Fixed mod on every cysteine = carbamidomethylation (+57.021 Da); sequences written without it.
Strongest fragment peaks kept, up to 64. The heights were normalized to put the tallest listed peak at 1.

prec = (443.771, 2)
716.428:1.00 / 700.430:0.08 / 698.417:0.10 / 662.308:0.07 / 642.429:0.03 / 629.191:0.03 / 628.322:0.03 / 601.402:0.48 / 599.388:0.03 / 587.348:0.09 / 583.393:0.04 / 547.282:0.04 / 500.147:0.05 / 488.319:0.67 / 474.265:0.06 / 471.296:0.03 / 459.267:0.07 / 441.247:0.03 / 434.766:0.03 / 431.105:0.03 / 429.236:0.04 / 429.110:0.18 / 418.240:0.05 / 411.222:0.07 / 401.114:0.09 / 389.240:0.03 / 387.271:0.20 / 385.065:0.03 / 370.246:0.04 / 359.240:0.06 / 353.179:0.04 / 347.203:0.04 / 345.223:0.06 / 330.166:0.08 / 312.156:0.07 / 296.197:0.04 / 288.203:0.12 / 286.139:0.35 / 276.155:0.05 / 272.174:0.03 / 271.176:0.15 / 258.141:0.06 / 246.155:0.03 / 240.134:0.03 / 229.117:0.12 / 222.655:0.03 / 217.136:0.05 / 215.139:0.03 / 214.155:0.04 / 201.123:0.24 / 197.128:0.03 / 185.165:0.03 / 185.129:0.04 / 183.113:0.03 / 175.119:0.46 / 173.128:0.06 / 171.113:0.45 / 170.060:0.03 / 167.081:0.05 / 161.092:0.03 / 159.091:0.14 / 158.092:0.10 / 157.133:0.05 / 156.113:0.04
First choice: GLDLTVLR
Chance of being right: 99%
Formula: C39H71N11O12
Calculated mass: 885.5284 Da
Cleavages seen: 6 of 7
Protein: ABC transporter, ATP-binding protein (SPO2488, Q5LQK1)
Protein positions: 300-307
Species: Ruegeria pomeroyi
Observed mass: 885.527 Da
Order taken from the database: G1-L2
Identified fragments:
* 158.092 = y1-NH3
* 171.113 = b2
* 173.128 = internal TV-CO
* 175.119 = y1
* 183.113 = internal TV-H2O
* 197.128 = internal LT-H2O
* 201.123 = internal TV
* 215.139 = internal LT
* 229.117 = internal LD
* 258.141 = a3
* 271.176 = y2-NH3
* 286.139 = b3
* 288.203 = y2
* 312.156 = internal DLT-H2O
* 330.166 = internal DLT
* 370.246 = y3-NH3
* 387.271 = y3
* 429.236 = internal DLTV
* 434.766 = prec-H2O^2
* 471.296 = y4-NH3
* 488.319 = y4
* 583.393 = y5-H2O
* 601.402 = y5
* 698.417 = y6-H2O
* 716.428 = y6

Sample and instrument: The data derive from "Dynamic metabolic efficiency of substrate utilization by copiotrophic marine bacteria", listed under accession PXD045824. Organisms in this study: Alteromonas macleodii and Ruegeria pomeroyi DSS-3. Recorded for this sample: strain: DSS-3; material: cells; medium: acetate. Cleavage enzyme: trypsin. Note that the instrument was Orbitrap Fusion.